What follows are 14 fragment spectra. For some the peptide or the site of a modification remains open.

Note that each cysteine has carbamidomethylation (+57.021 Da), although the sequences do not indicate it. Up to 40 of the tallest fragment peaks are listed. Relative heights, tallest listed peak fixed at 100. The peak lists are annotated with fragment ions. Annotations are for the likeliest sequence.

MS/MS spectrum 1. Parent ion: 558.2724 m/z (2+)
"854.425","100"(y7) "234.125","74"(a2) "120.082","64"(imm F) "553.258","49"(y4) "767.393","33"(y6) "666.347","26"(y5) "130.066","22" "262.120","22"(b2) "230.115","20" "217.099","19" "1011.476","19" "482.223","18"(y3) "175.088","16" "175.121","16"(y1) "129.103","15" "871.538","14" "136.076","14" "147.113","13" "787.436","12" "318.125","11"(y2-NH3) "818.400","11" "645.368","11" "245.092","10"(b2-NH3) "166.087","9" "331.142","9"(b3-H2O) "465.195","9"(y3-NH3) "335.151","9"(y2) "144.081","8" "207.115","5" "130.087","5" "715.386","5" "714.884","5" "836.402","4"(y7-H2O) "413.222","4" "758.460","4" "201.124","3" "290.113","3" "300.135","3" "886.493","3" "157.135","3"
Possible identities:
- NFSTLAFCR [99%]
Neutral mass: 1114.530 Da

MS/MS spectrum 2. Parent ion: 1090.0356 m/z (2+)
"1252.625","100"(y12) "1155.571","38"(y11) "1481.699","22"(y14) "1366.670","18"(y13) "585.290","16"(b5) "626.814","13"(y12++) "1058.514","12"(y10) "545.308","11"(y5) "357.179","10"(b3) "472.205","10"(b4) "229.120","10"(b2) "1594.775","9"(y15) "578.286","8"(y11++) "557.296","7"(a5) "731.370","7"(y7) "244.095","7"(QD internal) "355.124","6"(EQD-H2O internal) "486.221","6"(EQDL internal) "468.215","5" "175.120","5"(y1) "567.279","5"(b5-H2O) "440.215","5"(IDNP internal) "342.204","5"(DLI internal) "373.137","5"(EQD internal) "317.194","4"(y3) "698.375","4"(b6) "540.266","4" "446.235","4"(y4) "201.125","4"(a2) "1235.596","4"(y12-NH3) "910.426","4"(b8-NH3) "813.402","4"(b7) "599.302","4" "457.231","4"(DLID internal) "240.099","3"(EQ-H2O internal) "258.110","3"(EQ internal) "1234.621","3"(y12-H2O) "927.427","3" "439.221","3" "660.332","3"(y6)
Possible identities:
- VEQDLIDNPPPTEADVEAAR [99%]
Neutral mass: 2178.057 Da

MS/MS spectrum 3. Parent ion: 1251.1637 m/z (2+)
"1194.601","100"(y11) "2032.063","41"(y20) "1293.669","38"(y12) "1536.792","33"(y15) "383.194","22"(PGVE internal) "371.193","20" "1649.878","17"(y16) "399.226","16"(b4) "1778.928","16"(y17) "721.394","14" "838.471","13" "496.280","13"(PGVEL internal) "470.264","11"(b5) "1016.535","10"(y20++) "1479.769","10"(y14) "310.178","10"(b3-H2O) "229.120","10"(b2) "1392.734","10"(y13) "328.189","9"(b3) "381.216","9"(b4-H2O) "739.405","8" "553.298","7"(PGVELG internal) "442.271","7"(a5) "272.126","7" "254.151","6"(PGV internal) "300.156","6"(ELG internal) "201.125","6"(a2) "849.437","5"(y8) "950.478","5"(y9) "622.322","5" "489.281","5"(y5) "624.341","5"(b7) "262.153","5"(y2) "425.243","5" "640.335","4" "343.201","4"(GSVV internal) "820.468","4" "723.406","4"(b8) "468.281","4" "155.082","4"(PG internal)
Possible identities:
- EVVAAPGVELGSVVPFTTMQGAVSR [99%]
Neutral mass: 2500.313 Da

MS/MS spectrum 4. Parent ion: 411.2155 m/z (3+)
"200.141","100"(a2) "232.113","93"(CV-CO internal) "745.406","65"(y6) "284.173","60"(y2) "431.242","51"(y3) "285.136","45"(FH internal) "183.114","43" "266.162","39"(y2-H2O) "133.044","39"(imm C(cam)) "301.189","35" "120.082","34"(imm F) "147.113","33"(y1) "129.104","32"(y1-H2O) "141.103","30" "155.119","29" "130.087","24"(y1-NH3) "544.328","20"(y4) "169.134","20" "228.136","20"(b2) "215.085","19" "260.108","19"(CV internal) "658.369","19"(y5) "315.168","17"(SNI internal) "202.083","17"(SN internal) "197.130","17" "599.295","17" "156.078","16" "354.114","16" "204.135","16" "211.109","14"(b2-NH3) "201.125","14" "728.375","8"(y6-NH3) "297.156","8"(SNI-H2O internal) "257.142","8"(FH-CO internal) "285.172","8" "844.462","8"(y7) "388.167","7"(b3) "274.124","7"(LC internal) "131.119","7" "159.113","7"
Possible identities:
- NLCVSNIFHK [99%]
Neutral mass: 1230.625 Da

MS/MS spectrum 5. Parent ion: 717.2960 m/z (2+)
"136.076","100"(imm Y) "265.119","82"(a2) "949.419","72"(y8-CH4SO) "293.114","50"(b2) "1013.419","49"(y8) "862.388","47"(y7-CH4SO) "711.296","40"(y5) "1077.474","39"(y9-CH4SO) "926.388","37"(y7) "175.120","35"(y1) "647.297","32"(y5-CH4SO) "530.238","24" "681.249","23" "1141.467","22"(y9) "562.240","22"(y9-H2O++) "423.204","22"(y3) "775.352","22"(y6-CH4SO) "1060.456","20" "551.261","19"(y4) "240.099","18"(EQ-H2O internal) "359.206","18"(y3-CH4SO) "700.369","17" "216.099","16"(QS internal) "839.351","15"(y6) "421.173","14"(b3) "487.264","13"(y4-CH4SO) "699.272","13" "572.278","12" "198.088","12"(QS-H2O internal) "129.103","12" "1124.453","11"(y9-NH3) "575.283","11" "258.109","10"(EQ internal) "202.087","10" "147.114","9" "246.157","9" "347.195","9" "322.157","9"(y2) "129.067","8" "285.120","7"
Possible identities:
- YEQSSQCQTM[Oxidation]R [99%]
Neutral mass: 1432.577 Da

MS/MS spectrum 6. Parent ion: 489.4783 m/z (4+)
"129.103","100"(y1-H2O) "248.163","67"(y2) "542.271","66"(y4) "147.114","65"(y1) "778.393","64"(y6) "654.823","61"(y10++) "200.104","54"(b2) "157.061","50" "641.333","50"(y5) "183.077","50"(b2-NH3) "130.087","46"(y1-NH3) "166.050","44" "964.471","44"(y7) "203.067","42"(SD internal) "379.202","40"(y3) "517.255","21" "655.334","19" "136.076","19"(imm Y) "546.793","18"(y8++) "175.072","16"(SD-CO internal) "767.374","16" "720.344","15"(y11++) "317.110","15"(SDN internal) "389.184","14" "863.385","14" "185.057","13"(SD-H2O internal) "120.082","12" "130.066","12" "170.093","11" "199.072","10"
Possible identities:
- AQSDNMTDKWHVYMTK [99%]
Neutral mass: 1953.884 Da

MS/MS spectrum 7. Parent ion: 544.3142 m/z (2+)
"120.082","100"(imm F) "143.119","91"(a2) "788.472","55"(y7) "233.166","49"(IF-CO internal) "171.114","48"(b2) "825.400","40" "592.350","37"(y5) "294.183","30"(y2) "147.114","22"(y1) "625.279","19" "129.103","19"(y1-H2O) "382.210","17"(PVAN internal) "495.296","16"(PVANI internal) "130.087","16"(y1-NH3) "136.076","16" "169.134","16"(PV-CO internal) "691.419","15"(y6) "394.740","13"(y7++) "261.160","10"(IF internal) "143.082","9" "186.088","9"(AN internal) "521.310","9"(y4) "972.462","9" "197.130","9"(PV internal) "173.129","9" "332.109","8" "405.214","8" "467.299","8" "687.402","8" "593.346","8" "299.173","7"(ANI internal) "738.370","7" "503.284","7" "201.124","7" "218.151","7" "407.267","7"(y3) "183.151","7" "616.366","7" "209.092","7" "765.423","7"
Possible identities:
- GLEPVANIFK [99%]
Neutral mass: 1086.614 Da

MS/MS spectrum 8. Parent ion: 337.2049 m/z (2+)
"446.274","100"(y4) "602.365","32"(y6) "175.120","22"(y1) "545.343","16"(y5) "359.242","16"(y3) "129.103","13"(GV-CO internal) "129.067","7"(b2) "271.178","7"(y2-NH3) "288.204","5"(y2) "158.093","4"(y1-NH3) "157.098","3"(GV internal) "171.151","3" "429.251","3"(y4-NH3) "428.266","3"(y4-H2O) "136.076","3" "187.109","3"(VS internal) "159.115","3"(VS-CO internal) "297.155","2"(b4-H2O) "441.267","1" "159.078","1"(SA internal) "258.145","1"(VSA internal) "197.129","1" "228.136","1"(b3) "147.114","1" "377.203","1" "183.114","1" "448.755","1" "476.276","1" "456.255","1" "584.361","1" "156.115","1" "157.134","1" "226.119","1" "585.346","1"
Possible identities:
- AGVSAIR [99%]
Neutral mass: 672.395 Da

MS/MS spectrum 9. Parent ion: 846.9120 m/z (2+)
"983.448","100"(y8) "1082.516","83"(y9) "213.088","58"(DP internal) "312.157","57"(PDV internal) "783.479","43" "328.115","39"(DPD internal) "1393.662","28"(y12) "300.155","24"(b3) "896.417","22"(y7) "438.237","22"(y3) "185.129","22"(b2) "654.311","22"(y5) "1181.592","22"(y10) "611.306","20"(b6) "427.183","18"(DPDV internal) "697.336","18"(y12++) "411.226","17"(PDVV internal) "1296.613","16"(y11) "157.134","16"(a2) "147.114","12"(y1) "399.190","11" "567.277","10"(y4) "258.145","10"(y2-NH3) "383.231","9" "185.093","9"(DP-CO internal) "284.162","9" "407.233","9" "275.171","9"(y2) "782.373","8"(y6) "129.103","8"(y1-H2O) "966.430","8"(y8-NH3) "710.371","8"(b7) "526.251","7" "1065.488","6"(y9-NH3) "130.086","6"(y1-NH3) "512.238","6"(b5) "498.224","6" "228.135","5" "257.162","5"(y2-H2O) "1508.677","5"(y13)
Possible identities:
- LADPDVVSNQSEYQK [99%]
Neutral mass: 1691.809 Da

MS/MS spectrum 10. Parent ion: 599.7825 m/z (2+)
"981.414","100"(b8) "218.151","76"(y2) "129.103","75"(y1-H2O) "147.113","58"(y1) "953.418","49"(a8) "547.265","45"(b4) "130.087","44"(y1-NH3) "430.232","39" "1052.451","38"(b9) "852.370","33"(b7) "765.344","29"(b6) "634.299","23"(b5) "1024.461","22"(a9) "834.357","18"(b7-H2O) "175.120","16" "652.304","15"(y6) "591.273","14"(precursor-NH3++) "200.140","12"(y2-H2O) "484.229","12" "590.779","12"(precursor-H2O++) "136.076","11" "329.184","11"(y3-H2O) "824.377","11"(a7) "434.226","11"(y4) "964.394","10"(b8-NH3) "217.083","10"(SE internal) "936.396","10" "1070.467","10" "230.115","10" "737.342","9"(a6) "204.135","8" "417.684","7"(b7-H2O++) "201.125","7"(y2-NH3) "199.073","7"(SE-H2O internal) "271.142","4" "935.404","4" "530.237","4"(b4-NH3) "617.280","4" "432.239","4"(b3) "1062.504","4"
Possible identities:
- RFQDSMSEAK [99%]
Protein's organism: Arabidopsis thaliana
Neutral mass: 1197.550 Da

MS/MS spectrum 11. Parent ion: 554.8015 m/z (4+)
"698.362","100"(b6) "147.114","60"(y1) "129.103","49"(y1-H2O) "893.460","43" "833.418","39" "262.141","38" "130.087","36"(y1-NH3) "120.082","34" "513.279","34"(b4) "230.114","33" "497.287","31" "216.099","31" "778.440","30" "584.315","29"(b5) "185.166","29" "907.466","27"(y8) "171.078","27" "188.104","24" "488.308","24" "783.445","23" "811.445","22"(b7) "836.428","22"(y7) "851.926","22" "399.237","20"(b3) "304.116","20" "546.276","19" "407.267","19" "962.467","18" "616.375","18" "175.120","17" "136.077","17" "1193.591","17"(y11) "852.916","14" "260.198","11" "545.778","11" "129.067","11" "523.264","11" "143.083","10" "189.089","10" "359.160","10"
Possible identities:
- RIENANILVANTAMDTDKVK [90%]
Protein's organism: Arabidopsis thaliana
Neutral mass: 2215.177 Da

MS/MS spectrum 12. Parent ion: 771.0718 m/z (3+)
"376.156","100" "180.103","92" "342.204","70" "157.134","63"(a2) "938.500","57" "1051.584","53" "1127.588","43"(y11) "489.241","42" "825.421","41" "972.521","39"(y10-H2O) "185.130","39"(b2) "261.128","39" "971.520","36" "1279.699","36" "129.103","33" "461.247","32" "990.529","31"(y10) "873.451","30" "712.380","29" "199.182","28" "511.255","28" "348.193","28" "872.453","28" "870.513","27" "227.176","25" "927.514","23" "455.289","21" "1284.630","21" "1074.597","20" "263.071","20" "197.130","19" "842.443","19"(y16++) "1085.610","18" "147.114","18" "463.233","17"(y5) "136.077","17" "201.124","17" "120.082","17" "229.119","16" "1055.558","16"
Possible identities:
- ALADSGLSLDQIHSVELVGSGSR [60%]
Neutral mass: 2310.194 Da

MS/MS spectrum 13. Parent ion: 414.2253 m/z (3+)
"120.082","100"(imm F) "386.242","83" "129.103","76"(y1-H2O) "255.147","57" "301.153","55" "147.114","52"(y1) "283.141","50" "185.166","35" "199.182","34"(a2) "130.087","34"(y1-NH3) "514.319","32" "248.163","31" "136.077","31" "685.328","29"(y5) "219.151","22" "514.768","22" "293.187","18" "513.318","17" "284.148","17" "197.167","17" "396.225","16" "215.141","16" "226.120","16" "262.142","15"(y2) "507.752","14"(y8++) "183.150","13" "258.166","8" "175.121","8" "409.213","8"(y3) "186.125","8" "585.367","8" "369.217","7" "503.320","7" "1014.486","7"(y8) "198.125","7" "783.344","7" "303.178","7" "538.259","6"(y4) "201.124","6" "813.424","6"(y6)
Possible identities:
- LLSNKFEFDK [99%]
Neutral mass: 1239.654 Da

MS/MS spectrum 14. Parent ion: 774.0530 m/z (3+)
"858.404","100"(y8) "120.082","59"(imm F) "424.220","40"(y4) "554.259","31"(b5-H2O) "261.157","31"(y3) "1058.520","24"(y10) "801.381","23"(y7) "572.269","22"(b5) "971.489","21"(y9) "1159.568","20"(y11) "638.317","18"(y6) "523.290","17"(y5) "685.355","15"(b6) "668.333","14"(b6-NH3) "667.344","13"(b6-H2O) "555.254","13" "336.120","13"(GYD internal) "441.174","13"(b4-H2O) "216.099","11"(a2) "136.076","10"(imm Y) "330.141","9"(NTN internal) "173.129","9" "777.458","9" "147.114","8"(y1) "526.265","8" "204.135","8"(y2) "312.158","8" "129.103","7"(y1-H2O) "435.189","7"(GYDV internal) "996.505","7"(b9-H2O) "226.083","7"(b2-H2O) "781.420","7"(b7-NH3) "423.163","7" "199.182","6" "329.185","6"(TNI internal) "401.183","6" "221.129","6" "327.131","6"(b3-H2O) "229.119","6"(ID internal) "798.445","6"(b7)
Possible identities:
- ENTNIIIDTFTSLGYDVYGGK [99%]
Protein's organism: Arabidopsis thaliana
Neutral mass: 2319.137 Da

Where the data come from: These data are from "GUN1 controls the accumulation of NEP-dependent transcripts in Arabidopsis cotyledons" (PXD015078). The sample under study is from Arabidopsis thaliana. Digest: trypsin. The instrument was Q Exactive.